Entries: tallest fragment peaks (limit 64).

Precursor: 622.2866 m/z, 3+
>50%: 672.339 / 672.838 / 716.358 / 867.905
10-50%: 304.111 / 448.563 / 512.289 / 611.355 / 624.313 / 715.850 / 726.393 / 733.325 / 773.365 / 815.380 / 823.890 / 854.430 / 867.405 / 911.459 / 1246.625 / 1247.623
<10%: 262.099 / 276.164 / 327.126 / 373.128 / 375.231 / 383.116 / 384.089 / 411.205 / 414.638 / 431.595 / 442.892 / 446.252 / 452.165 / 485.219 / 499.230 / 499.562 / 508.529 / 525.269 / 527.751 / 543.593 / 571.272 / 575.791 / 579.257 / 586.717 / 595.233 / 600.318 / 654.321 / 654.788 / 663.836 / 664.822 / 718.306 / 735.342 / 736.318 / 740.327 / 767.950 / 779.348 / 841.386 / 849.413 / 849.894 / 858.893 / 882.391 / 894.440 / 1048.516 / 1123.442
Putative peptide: MSTDSPPTHGQDVHVTR - 0.99
Modified residues: none; Error: -8.2 ppm; Share of listed intensity explained: 66%; Cleavages seen: 12 of 16; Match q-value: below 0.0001; Order not shown by the fragments: P7-T8, G10-D12, T16-R17
Fragment assignments:
672.838 y12++ isotope
672.339 y12++
867.905 y16++ isotope
716.358 y13++ isotope
867.405 y16++
715.850 y13++
911.459 y8
823.890 y15++
773.365 y14++
611.355 y5
304.111 int STD
512.289 y4
1247.623 y11 isotope
815.380 y15-NH3++
1246.625 y11
894.440 y8-NH3
858.893 y16-NH3++
375.231 y3
276.164 y2
1048.516 y9

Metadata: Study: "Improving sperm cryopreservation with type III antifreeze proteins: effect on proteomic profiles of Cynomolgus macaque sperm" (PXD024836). Protein digestion was performed with trypsin. Which instrument? timsTOF Pro.